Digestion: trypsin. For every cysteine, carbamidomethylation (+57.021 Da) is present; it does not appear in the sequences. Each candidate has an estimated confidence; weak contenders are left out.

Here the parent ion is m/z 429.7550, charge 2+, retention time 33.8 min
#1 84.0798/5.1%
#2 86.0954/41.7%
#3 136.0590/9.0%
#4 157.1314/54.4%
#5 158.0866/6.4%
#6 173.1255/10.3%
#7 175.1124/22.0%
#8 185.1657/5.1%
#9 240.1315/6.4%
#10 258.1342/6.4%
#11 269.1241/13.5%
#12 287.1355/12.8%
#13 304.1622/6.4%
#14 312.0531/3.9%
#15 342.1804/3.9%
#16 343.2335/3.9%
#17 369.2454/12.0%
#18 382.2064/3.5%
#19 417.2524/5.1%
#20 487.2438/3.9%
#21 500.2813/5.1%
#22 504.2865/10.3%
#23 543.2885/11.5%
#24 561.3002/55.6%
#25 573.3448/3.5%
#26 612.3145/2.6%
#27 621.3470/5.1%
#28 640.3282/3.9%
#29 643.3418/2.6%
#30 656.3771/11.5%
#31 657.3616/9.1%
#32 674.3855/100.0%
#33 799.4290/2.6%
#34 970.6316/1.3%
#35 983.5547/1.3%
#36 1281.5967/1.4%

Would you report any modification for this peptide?
None to report.

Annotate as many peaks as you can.
175.11 y1 +R; 304.16 y2 +E; 417.25 y3 +L; 504.29 y4 +S; 561.30 y5 +G; 674.39 y6 +L; 158.09 y1-NH3; 287.14 y2-NH3; 487.24 y4-NH3; 543.29 y5-H2O; 656.38 y6-H2O; 657.36 y6-NH3; 157.13 a2; 86.10 imm L/I

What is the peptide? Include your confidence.
AILGSLER, near certain, 99%